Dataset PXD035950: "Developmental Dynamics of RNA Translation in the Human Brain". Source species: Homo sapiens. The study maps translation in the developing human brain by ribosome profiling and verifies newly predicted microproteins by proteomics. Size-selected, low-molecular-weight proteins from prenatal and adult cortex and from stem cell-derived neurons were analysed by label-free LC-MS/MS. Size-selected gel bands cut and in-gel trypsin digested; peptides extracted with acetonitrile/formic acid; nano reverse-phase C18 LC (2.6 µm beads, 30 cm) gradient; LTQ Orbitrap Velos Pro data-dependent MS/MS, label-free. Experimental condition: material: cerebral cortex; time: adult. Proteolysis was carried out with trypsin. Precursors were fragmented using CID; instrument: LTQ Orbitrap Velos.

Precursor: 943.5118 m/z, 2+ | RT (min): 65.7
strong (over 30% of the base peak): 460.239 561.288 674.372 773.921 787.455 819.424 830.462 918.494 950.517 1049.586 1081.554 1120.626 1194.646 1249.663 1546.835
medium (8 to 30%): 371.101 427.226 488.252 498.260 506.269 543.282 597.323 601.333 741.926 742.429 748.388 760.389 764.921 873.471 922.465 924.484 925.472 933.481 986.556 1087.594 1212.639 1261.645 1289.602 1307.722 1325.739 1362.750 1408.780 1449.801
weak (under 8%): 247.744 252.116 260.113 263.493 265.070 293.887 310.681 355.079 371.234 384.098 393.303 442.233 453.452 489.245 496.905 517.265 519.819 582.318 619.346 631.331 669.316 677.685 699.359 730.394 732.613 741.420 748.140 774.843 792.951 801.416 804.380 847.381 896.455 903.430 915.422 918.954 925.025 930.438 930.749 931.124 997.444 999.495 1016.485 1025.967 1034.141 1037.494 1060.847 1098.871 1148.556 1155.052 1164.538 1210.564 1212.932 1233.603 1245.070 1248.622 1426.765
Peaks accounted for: y4 460.239, y5 +T 561.288, y6 +I 674.372, y7 +L 787.455, y8 +Y 950.517, y9 +V 1049.586, y10 +A 1120.626, y11 +E 1249.663, y12 +L 1362.750, y14 +PS 1546.835, y14++ 773.921, y15++ +L 830.462, b11 1212.639, b12 +I 1325.739, y4-H2O 442.233, y5-H2O 543.282, y14-H2O++ 764.921, b6-H2O 619.346, b7-H2O 748.388, b8-H2O 819.424, b9-H2O 918.494, b10-H2O 1081.554, b11-H2O 1194.646, b12-H2O 1307.722, b13-H2O 1408.780, internal-PSLEAV 597.323
First choice: EPLPSLEAVYLITPSEK 99%
Error: +0.3 ppm
Share of listed intensity explained: 65%
Bond coverage: 11 of 16
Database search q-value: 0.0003
From protein: Syntaxin-binding protein 1 (STXBP1, P61764)
Location: 66-82
Organism: Homo sapiens